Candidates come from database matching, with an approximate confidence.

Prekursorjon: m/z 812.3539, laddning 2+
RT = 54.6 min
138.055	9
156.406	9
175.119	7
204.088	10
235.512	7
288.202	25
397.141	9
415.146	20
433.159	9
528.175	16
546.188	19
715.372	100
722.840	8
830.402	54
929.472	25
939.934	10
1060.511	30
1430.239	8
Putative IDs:
* ETDSMMVDPTNDIR (prob. 99%)
Theoretical neutral mass: 1622.6916 Da
Mass error: +1.0 ppm
Explained intensity: 77%
Cleavages seen: 7 of 13
Source protein: Solute carrier family 12 member 1 (SLC12A1, A0AAA9RWL3)
Marked peaks: 175.119 -> y1 | 288.202 -> y2 | 415.146 -> b4-H2O | 433.159 -> b4 | 546.188 -> b5-H2O | 715.372 -> y6 | 830.402 -> y7 | 929.472 -> y8 | 1060.511 -> y9

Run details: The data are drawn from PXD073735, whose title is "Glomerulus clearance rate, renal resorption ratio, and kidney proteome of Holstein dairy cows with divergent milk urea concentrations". The sample under study is from Bos taurus. Sample conditions: strain: German Holstein; material: kidney cortex and medulla; medium: total mixed ration, 15% crude protein. Digestion protease: trypsin. The instrument in this experiment was Q Exactive HF.